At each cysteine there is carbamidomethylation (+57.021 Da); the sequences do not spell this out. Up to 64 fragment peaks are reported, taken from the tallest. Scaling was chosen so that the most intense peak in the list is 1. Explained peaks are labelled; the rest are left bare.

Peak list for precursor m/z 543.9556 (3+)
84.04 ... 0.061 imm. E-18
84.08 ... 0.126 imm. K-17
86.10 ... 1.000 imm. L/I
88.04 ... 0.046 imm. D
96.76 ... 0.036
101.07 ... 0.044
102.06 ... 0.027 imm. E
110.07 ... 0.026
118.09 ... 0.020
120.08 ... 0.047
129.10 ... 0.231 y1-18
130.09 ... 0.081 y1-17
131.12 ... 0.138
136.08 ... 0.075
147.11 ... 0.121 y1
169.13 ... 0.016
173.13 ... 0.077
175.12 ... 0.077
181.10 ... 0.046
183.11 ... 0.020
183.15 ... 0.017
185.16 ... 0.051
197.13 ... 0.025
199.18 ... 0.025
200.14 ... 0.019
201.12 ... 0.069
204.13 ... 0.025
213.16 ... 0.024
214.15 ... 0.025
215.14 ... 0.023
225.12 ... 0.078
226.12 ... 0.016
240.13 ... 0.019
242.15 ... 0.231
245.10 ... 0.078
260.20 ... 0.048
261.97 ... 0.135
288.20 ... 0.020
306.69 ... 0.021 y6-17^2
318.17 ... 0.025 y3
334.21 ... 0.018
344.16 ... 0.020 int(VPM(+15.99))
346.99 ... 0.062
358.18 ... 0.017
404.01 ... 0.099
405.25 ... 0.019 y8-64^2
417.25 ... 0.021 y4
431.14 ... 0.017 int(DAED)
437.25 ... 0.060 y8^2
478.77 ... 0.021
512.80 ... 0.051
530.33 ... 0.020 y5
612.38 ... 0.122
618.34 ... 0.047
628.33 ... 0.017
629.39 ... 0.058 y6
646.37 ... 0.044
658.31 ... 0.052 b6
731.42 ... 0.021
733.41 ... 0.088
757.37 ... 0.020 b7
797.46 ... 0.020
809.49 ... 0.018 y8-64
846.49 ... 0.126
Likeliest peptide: VKDAEDVPM(+15.99)VLVGNK
How sure: 99%
Competing matches: none close
Modifications: oxidation on M9
Molecular formula: C70H120N18O24S
Calculated mass: 1628.8444 Da
Precursor mass error: +0.4 ppm
Backbone bonds with an ion: 7 of 14
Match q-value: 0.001
Observed mass: 1628.845 Da

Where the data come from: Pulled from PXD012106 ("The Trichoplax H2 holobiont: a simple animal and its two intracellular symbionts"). Taxon: Trichoplax sp. H2. Sample details: material: whole animals. Digestion protease: trypsin. How were the spectra acquired? On Q Exactive, using HCD.